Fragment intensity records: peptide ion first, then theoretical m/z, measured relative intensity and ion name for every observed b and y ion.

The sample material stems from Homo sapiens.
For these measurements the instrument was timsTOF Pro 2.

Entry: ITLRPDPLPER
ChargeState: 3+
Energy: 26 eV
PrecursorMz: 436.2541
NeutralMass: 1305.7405
mass,rel. int.,assignment
514.298,1000,y4
597.336,776,y10^2+
611.351,631,y5
484.324,474,b4
793.457,290,b7
546.812,145,y9^2+
696.404,145,b6
$$$$

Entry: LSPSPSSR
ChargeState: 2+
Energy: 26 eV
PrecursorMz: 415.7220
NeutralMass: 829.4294
mass,rel. int.,assignment
446.236,1000,y4
630.321,934,y6
533.268,659,y5
717.353,209,y7
349.183,198,y3
262.151,116,y2
$$$$

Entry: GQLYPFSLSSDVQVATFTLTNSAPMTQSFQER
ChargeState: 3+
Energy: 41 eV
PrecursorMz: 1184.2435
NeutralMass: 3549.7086
mass,rel. int.,assignment
432.220,1000,y3
706.356,623,b6
793.388,579,b7
1123.520,500,y9
462.235,474,b4
666.321,421,y5
1129.050,421,y20^2+
562.264,412,y9^2+
1496.680,412,y13
304.162,386,y2
906.472,377,b8
1281.589,360,y11
299.171,342,b3
1395.632,263,y12
1693.843,246,b16
579.289,219,y4
855.909,211,y15^2+
1015.486,211,y18^2+
1194.557,211,y10
1195.563,184,b11
895.427,175,y7
1026.467,132,y8
1294.631,105,b12
794.379,96,y6
1521.758,96,b14
1178.584,88,y21^2+
1592.796,88,b15
$$$$

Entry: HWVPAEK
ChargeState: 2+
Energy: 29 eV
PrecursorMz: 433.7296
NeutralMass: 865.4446
mass,rel. int.,assignment
444.245,1000,y4
324.146,792,b2
543.314,585,y5
423.214,434,b3
591.304,415,b5
347.193,283,y3
276.155,264,y2
$$$$

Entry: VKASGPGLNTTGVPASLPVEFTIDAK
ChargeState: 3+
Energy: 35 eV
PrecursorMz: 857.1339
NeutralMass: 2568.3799
mass,rel. int.,assignment
1019.541,1000,y9
510.274,869,y9^2+
1387.747,683,y13
694.377,669,y6
542.293,642,b12^2+
591.828,565,b13^2+
218.150,448,y2
1219.657,407,y11
938.512,400,b20^2+
645.851,345,y12^2+
1182.648,338,b13
824.462,331,b9
675.872,310,b15^2+
719.388,297,b16^2+
446.261,290,y4
922.488,276,y8
823.420,262,y7
566.816,241,y10^2+
824.457,186,b18^2+
1132.625,172,y10
640.354,152,b14^2+
930.491,152,y18^2+
1083.579,152,b12
775.930,145,b17^2+
1543.837,145,y15
1290.694,90,y12
743.911,83,y14^2+
333.177,76,y3
547.309,76,y5
1171.616,76,y24^2+
386.240,69,b4
1550.854,69,b17
$$$$

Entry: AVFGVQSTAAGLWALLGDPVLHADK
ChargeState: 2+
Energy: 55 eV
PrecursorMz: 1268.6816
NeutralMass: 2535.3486
mass,rel. int.,assignment
375.203,1000,b4
1177.658,985,y11
602.330,851,b6
1248.695,836,y12
1604.880,672,y15
1359.706,657,b14
474.271,582,b5
1472.790,507,b15
333.177,418,y3
951.489,388,y9
779.441,343,y7
861.446,328,b9
1102.589,328,b12
470.236,149,y4
989.505,149,b11
1064.573,149,y10
1288.668,149,b13
$$$$

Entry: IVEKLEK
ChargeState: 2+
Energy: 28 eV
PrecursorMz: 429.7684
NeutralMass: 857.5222
mass,rel. int.,assignment
389.239,1000,y3
745.445,926,y6
470.297,868,b4
517.334,750,y4
646.377,750,y5
276.155,721,y2
583.381,500,b5
$$$$